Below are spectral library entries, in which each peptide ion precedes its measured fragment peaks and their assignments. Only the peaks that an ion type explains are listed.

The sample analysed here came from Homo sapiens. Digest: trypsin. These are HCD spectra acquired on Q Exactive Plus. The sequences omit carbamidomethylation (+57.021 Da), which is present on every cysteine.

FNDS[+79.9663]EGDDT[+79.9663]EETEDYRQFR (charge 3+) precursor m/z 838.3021
[102.055, 55] (imm. E)
[120.081, 999] (imm. F)
[175.119, 98] (y1)
[230.077, 34] (ND internal)
[234.123, 35] (a2)
[245.093, 87] (b2-NH3)
[262.118, 126] (b2)
[377.145, 40] (b3)
[385.208, 246] (y5²⁺)
[442.723, 32] (y6²⁺)
[450.245, 33] (y3)
[557.767, 93] (y8²⁺)
[613.287, 34] (y9-H2O²⁺)
[622.289, 72] (y9²⁺)
[677.804, 35] (y10-H2O²⁺)
[686.809, 100] (y10²⁺)
[728.328, 154] (y11-H3PO4²⁺)
[769.413, 98] (y5)
[785.841, 210] (y12-H3PO4²⁺)
[834.834, 34] (y12²⁺)
[843.356, 46] (y13-H3PO4²⁺)
[871.864, 209] (y14-H3PO4²⁺)
[936.385, 50] (y15-H3PO4²⁺)
[1019.894, 54] (y16-H3PO4²⁺)
Confidence: 98%

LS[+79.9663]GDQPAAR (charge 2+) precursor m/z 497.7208
[112.087, 351] (imm. R-NH3)
[141.101, 90] (PA-CO internal)
[157.108, 105] (y1-H2O)
[158.092, 144] (y1-NH3)
[169.097, 112] (PA internal)
[175.119, 999] (y1)
[183.113, 77] (b2-H3PO4)
[207.625, 80] (y4²⁺)
[240.133, 82] (b3-H3PO4)
[246.156, 117] (y2)
[300.166, 83] (y3-NH3)
[317.193, 82] (y3)
[397.219, 265] (y4-NH3)
[414.246, 959] (y4)
[525.279, 382] (y5-NH3)
[542.304, 615] (y5)
[783.372, 118] (y8-H3PO4)
Confidence: 99%

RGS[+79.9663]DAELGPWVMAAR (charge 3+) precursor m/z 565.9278
[102.055, 339] (imm. E)
[158.092, 387] (y1-NH3)
[159.091, 461] (imm. W)
[175.119, 999] (y1)
[317.193, 346] (y3)
[398.177, 427] (b4-H3PO4)
[448.234, 935] (y4)
[496.154, 287] (b4)
[547.301, 725] (y5)
[598.256, 633] (b6-H3PO4)
[696.234, 729] (b6)
[733.380, 627] (y6)
Confidence: 99%

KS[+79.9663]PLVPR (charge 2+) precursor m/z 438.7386
[112.087, 250] (imm. R-NH3)
[157.109, 60] (y1-H2O)
[158.092, 119] (y1-NH3)
[175.119, 507] (y1)
[183.148, 194] (PL-CO internal)
[198.123, 621] (b2-H3PO4)
[211.144, 255] (PL internal)
[255.144, 566] (y2-NH3)
[272.171, 549] (y2)
[291.192, 115] (y5²⁺)
[296.100, 129] (b2)
[371.238, 153] (y3)
[389.750, 62] (prec-H3PO4²⁺)
[484.324, 179] (y4)
[581.375, 999] (y5)
[650.400, 315] (y6-H3PO4)
Confidence: 99%